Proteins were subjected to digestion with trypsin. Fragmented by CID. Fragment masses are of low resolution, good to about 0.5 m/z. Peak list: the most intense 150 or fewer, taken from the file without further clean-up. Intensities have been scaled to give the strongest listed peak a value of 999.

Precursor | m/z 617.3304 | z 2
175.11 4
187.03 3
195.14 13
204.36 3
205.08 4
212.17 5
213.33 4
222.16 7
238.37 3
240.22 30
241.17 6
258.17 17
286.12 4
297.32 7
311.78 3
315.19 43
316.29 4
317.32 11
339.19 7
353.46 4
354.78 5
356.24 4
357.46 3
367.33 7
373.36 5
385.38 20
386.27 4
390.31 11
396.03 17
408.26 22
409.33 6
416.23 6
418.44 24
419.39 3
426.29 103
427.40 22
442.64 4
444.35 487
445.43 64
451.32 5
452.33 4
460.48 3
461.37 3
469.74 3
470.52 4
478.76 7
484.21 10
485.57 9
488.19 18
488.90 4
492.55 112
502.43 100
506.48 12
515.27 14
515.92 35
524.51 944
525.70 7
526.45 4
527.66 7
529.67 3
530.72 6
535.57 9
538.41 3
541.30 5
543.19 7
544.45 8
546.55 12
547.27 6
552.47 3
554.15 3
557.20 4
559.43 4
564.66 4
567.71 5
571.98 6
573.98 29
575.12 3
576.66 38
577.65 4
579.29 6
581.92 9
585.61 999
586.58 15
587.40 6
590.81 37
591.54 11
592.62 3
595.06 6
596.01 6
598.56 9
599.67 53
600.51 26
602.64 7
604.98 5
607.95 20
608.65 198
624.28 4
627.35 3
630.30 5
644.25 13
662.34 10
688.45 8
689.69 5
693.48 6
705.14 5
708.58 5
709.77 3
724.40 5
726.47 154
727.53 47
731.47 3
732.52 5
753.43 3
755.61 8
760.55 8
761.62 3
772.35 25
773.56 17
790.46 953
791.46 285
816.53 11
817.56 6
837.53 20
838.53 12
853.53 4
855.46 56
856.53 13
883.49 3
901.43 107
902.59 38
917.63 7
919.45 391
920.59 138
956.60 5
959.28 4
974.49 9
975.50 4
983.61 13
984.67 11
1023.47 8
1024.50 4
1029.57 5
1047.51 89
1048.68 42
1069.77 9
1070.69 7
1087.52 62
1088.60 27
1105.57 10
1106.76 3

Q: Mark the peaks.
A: 418.44 -> y4+, 790.46 -> y7+ +PM[Oxidation]Q, 919.45 -> y8+ +E, 1047.51 -> y9+ +K, 524.51 -> y9++, 573.98 -> y10++ +V, 315.19 -> b3+ +SVK, 444.35 -> b4+ +E, 1087.52 -> b10+, 772.35 -> y7-H2O+, 901.43 -> y8-H2O+, 426.29 -> b4-H2O+, 608.65 -> parent-H2O++, 419.39 -> y4+ isotope, 427.40 -> b4-H2O+ isotope, 445.43 -> b4+ isotope, 791.46 -> y7+ isotope, 902.59 -> y8-H2O+ isotope, 920.59 -> y8+ isotope, 1048.68 -> y9+ isotope, 1088.60 -> b10+ isotope

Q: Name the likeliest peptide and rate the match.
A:
  SVKEPM[Oxidation]QTGIK (prob. 0.95)

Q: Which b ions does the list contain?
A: b3, b4 and b10.